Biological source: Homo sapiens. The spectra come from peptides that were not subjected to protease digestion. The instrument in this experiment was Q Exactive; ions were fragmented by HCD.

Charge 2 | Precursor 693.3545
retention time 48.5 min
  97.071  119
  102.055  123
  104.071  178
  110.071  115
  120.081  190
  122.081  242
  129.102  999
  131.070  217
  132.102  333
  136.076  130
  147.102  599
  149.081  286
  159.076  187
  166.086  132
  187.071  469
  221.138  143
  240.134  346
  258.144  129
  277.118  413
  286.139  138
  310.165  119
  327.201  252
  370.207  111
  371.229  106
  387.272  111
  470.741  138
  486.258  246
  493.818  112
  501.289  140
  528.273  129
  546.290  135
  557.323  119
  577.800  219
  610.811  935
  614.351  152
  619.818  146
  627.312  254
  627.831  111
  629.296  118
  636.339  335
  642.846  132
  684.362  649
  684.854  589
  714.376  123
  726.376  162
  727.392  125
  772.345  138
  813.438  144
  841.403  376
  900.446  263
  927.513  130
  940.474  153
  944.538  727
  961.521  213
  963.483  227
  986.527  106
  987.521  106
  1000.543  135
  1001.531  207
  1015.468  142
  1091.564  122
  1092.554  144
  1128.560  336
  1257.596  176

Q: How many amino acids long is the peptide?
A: It contains 11 residues.

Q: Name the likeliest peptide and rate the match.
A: KEIDKKSDFEF
Estimated probability: 0.99

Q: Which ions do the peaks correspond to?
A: 102.06 -> E immonium, 120.08 -> F immonium, 166.09 -> y1, 240.13 -> b2-H2O, 258.14 -> b2, 277.12 -> y2-H2O, 371.23 -> b3, 486.26 -> b4, 546.29 -> b9^2, 610.81 -> b10^2, 614.35 -> b5, 629.30 -> y10^2, 772.35 -> y6, 900.45 -> y7, 1015.47 -> y8, 1091.56 -> b9, 1128.56 -> y9, 1257.60 -> y10

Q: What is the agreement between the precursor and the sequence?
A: The m/z should be 693.3510 in theory, so the error is +5.0 ppm.